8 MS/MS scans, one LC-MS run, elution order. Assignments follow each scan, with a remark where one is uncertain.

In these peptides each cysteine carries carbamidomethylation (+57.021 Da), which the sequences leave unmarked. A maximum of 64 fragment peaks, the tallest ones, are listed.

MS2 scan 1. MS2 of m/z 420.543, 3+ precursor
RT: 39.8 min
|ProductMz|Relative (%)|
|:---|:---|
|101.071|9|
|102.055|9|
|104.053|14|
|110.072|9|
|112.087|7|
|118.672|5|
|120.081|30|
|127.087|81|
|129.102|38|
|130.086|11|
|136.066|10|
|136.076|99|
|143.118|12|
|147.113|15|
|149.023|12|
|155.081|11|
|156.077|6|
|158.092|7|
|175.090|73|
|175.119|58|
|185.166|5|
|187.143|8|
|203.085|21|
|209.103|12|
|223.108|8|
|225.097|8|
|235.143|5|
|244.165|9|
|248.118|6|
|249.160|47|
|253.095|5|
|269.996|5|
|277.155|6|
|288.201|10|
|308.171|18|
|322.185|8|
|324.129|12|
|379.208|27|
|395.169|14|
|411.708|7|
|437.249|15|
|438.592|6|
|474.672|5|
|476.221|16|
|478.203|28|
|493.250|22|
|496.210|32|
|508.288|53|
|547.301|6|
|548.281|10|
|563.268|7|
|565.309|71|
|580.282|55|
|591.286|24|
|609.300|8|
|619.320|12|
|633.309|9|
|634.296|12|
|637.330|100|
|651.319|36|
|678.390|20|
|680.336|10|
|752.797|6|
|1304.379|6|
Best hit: N[+0.9840]HAATIASNGFR
How sure: 0.98
Neutral mass: 1258.607 Da
Fragment ions:
110.072,Imm-H
112.087,Imm-R-17
120.081,Imm-F
158.092,y1-17
175.119,y1
225.097,a2
253.095,b2
322.185,y2
324.129,b3
379.208,y3
395.169,b4
476.221,y4-17
478.203,b5-18
493.250,y4
496.210,b5
580.282,y5
591.286,b6-18
609.300,b6
633.309,y6-18
634.296,y6-17
651.319,y6
680.336,b7

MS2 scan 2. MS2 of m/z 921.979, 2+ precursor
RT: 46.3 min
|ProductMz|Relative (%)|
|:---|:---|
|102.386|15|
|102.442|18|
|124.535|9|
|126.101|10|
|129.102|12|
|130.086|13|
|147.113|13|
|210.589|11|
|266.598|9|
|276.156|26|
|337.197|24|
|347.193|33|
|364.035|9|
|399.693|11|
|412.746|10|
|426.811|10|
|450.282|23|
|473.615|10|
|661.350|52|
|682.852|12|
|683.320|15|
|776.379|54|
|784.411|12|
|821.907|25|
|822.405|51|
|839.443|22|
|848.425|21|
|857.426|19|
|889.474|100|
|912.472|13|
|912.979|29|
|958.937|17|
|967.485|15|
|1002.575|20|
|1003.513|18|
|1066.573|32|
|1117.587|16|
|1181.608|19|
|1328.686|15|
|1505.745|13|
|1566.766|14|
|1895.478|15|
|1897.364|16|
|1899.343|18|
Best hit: KAHLM[+15.9949]EIQVN[+0.9840]GGSIAEK at M+1
How sure: 0.90
Species: Marchantia polymorpha
Neutral mass: 1841.943 Da (M+1 peak)
Fragment ions:
129.102,y1-18
130.086,y1-17
147.113,y1
276.156,y2
337.197,b3
347.193,y3
450.282,b4
661.350,y7
683.320,b13-17^2
776.379,y8
821.907,y15^2
822.405,b7-17
839.443,b7
848.425,b16^2
857.426,y16^2
889.474,parent-64^2
912.472,parent-18^2
912.979,parent-18^2 M+1
1002.575,b9-64
1003.513,y10
1066.573,b9
1181.608,b10
1505.745,y14

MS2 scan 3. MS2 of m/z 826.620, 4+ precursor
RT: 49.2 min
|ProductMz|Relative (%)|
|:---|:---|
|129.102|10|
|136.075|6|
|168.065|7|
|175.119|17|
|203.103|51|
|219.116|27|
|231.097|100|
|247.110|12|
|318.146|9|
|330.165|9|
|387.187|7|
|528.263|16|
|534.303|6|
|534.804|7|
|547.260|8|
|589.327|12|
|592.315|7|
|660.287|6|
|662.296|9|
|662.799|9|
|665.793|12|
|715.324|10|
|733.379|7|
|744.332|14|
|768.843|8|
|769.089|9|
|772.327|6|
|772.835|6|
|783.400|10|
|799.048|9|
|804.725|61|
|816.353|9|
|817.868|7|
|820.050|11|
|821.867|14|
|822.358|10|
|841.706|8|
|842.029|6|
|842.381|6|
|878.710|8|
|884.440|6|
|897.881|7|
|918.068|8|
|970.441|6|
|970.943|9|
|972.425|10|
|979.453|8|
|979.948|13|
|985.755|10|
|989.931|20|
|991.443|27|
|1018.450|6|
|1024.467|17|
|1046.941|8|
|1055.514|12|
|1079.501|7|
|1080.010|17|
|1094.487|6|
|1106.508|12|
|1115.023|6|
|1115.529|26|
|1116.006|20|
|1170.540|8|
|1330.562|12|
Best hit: TEVGYTQGHVHNPSYSDVCDGNTGHSEVVR at M+2
How sure: 0.95
Species: Marchantia polymorpha
Neutral mass: 3302.451 Da (M+2 peak)
Fragment ions:
136.075,Imm-Y
175.119,y1
203.103,a2
231.097,b2
330.165,b3
387.187,b4
528.263,y10^2
589.327,y5
660.287,y18^3
662.296,b12^2
662.799,b12^2 M+1
665.793,y12^2
715.324,y13^2
772.835,y14^2
783.400,y7
816.353,y15^2
821.867,parent-17^4
841.706,y23^3
884.440,y8
897.881,y16^2
918.068,y25^3
972.425,y26^3
989.931,y18^2
991.443,y27^3
1024.467,y28^3
1046.941,y19^2
1055.514,y10
1170.540,y11
1330.562,y12

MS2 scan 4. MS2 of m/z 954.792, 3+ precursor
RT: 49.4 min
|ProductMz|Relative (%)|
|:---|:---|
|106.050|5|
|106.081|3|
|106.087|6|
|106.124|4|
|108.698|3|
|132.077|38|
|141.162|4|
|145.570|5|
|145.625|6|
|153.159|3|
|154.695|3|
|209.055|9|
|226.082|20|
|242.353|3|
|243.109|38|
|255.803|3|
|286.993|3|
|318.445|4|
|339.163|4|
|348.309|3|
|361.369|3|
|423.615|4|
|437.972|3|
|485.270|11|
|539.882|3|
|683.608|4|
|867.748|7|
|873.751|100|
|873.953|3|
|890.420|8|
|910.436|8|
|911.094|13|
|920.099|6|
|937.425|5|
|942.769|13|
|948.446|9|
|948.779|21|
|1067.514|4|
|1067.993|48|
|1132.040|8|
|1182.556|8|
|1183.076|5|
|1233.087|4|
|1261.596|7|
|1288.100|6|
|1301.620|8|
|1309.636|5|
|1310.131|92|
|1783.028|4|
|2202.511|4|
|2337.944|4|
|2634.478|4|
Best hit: NQPGTTKPEEGERQPYSVLNCEATR at M+1
How sure: 0.90
Species: Marchantia polymorpha
Neutral mass: 2861.354 Da (M+1 peak)
Fragment ions:
226.082,b2-17
243.109,b2
485.270,internal-PGTTK
873.751,y23^3
890.420,y15^2
948.446,parent-18^3
948.779,parent-17^3
1067.993,y18^2
1132.040,y19^2
1182.556,y20^2
1233.087,y21^2
1261.596,y22^2
1301.620,y23-17^2
1310.131,y23^2

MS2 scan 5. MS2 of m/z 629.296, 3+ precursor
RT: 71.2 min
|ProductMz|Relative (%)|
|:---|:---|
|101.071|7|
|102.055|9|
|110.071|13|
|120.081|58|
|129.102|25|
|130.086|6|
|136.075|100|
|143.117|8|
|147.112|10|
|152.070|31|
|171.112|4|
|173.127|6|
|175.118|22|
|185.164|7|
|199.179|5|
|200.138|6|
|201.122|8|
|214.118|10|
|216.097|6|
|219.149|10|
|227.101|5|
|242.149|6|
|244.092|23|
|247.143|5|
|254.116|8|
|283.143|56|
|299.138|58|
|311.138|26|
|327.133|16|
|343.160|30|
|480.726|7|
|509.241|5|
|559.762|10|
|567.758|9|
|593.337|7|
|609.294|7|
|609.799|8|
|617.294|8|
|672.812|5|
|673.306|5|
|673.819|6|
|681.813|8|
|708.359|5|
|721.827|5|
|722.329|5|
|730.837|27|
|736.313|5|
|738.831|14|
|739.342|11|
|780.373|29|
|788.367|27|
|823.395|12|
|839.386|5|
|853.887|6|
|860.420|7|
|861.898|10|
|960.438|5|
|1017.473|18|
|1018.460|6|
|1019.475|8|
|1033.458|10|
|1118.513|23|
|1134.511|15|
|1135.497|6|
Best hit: none found
Neutral mass: 1884.866 Da

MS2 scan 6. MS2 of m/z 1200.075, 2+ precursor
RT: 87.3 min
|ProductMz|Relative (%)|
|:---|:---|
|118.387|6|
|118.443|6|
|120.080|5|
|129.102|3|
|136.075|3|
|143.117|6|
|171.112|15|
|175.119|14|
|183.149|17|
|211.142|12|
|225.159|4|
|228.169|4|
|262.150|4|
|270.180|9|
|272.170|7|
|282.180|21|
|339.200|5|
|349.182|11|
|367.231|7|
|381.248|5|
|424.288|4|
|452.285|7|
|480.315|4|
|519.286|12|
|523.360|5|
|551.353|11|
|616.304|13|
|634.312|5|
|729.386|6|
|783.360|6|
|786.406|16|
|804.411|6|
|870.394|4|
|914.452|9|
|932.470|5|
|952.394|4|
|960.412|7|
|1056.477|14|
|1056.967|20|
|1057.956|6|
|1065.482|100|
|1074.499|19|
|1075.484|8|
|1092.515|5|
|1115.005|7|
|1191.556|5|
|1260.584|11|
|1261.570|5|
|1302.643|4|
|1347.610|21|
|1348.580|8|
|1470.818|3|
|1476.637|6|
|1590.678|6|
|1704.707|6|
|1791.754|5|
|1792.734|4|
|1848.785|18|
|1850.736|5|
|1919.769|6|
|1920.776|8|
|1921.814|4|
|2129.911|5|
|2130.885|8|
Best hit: no confident match
Neutral mass: 2398.135 Da

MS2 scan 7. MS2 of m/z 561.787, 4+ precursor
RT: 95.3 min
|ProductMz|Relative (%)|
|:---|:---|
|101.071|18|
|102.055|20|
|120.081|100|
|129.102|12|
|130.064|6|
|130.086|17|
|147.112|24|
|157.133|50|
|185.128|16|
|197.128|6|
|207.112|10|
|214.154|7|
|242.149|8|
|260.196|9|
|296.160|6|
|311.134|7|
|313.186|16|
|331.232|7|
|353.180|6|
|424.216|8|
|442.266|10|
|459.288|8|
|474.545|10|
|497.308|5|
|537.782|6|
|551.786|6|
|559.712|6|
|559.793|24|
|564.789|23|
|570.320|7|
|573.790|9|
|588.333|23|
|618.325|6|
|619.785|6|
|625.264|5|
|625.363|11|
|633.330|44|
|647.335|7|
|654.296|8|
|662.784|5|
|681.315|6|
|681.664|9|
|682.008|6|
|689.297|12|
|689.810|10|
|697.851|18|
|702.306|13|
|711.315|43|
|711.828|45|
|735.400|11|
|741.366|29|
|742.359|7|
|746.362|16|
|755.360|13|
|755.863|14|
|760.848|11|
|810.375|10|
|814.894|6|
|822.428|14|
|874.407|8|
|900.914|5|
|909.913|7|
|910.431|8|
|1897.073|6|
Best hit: ALQLAGAVVPTSFESFEQAIK with a calcium ion in place of two protons (+37.947 Da); the site is not settled
How sure: 0.90
Neutral mass: 2243.119 Da
Fragment ions:
101.071,Imm-Q
102.055,Imm-E
120.081,Imm-F
129.102,y1-18
130.086,y1-17
147.112,y1
157.133,a2
185.128,b2
197.128,internal-VP
214.154,internal-LQ-28
242.149,internal-LQ
260.196,y2
296.160,b3-17
313.186,b3
331.232,y3
442.266,y4-17
459.288,y4
497.308,b5
570.320,y5-18
588.333,y5
625.363,b7
662.784,y11^2
702.306,y12-18^2
711.315,y12^2
735.400,y6
760.848,y13^2
810.375,y14^2
822.428,y7
874.407,y16^2
900.914,y17-18^2

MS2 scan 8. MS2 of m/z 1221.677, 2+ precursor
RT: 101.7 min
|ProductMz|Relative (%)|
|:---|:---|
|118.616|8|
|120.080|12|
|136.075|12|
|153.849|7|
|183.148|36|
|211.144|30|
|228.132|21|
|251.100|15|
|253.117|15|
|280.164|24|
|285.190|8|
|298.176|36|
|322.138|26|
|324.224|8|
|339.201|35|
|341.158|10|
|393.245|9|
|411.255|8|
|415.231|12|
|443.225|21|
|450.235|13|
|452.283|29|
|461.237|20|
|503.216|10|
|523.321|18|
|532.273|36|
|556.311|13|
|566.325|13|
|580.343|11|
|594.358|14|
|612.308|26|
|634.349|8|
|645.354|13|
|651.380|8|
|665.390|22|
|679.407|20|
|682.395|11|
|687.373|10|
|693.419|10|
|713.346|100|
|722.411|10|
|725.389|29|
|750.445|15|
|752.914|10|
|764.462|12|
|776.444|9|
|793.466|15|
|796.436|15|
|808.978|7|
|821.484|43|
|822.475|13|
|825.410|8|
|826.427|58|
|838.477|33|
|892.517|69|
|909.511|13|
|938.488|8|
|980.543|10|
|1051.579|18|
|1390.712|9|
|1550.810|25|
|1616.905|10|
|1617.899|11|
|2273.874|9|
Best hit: VQPLGAIAAAPWGSALILPISYAY
How sure: 0.90
Species: Marchantia polymorpha
Neutral mass: 2441.339 Da
Fragment ions:
136.075,Imm-Y
228.132,b2
253.117,y2
280.164,internal-PIS-18
298.176,internal-PIS
322.138,internal-SYA
324.224,internal-ILP
339.201,internal-QPL
341.158,internal-PWG
411.255,internal-LPIS
452.283,internal-PLGAI
461.237,internal-PISY
523.321,internal-PLGAIA
532.273,internal-PISYA
566.325,b6
612.308,internal-PWGSAL
679.407,b7
713.346,y6
750.445,b8
821.484,b9
826.427,y7
892.517,b10
1550.810,y14
1616.905,b17
1617.899,b17 M+1

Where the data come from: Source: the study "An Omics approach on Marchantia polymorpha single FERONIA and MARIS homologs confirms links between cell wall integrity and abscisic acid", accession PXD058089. Origin (species): Marchantia polymorpha. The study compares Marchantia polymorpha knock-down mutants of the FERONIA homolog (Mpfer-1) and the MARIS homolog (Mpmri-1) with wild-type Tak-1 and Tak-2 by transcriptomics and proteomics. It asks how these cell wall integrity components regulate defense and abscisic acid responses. Recorded for this sample: run type: fraction series; material: thallus with rhizoids; pooled conditions: Tak-1, Tak-2, Mpfer-1, Mpmri-1; extract: strong cation exchange fractionation; fraction: SCX fraction 8. The protein sample was treated with trypsin for digestion. The peptide ions were fragmented by HCD; the mass spectrometer was Q Exactive Plus.